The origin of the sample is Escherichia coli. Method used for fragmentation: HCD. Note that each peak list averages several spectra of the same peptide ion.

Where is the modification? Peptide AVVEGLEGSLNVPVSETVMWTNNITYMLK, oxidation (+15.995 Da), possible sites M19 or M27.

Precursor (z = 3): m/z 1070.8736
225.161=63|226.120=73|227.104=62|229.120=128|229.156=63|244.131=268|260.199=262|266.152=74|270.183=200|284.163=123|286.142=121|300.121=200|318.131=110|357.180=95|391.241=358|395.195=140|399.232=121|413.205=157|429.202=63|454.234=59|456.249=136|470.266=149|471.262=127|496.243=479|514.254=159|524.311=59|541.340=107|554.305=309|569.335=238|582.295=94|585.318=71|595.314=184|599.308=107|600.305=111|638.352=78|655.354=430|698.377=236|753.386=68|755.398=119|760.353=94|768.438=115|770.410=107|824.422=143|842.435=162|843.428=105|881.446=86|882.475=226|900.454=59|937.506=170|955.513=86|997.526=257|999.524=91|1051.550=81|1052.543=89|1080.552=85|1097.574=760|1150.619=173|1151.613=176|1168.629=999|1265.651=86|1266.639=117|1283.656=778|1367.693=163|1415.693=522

Supporting ion data: y5 at 655.354, y9 at 1097.574 and y10 at 1283.656. Fit: M19, not M27. The peptide is AVVEGLEGSLNVPVSETVM[Oxidation]WTNNITYMLK; the site is M19.

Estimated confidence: 99%
Annotated peaks: {"internal VE": 229.120, "y2": 260.199, "internal PVS-H2O": 266.152, "b3": 270.183, "internal PVS": 284.163, "internal VEG": 286.142, "internal SET-H2O": 300.121, "internal SET": 318.131, "internal GLEG": 357.180, "y3": 391.241, "internal VEGL": 399.232, "internal PVSE": 413.205, "internal EGLE": 429.202, "b5": 456.249, "internal PVSET": 514.254, "a6": 541.340, "y4": 554.305, "b6": 569.335, "y5": 655.354, "b7": 698.377, "b8": 755.398, "y6": 768.438, "b9-H2O": 824.422, "b9": 842.435, "b9 isotope": 843.428, "y7": 882.475, "b10-H2O": 937.506, "b10": 955.513, "b11-H2O": 1051.550, "b11-NH3": 1052.543, "y9-NH3": 1080.552, "y9": 1097.574, "b12-H2O": 1150.619, "b12-NH3": 1151.613, "b12": 1168.629, "y10-NH3": 1266.639, "y10": 1283.656}